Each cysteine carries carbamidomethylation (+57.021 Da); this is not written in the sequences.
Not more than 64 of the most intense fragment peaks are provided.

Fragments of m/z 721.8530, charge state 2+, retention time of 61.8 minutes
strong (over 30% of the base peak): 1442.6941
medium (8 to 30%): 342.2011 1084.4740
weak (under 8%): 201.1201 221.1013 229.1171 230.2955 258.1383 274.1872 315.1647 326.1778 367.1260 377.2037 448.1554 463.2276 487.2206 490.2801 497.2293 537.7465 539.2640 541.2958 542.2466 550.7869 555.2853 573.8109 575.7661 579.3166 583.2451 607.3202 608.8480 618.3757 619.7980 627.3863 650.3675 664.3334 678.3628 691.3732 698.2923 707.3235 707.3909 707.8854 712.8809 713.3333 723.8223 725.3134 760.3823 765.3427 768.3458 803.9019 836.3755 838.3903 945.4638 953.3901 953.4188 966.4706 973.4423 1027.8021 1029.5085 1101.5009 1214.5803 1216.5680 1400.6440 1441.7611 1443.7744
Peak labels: 201.12 [a2]; 229.12 [b2]; 342.20 [b3]; 377.20 [y3]; 487.22 [y8^2]; 490.28 [y4]; 542.25 [y9-18^2]; 575.77 [b10-17^2]; 607.32 [b5]; 664.33 [y11^2]; 678.36 [b6]; 713.33 [prec-17^2]; 765.34 [y6]; 836.38 [y7]; 838.39 [b7]; 953.42 [b8]; 973.44 [y8]; 1084.47 [y9-17]; 1101.50 [y9]; 1214.58 [y10]; 1442.69 [prec]
First choice: DLIQHACDITEK (99%)
Modified residues: only the fixed ones
From protein: Xaa-Pro aminopeptidase (SAMN05444388_109128, A0A1M5S5B0)
Order not shown by the fragments: T10-K12

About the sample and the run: Organism: Flavobacterium johnsoniae. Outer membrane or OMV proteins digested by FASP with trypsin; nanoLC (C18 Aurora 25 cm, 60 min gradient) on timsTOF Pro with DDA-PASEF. Experimental condition: medium: CYE medium. Enzymatic digestion was performed using trypsin. The mass spectrometer used for acquisition was timsTOF Pro.